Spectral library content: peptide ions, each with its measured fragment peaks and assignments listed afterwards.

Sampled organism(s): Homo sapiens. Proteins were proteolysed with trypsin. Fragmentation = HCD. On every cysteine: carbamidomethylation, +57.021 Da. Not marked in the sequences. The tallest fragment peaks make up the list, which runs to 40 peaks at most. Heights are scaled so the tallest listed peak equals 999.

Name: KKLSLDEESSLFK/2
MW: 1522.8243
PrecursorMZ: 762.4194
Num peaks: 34
111.936 143
120.081 72 Imm-F
129.102 999 y1-H2O
130.087 78 y1-NH3
147.113 116 y1
189.529 61
197.167 63
199.533 68
222.161 80
224.175 90
237.135 94
237.840 65
257.197 194 b2
273.275 72
276.168 74 y2-H2O
294.180 429 y2
294.952 203
352.270 104 b3-H2O
370.280 165 b3
394.753 95
414.224 82
447.740 158
476.733 97
505.349 94
581.325 174 y5
698.367 462 y12(2+)
753.419 150 parent-H2O(2+)
839.408 321 y7
923.442 138
954.439 476 y8
1067.523 140 y9
1075.545 135
1154.551 752 y10
1267.640 766 y11
Conf.: confident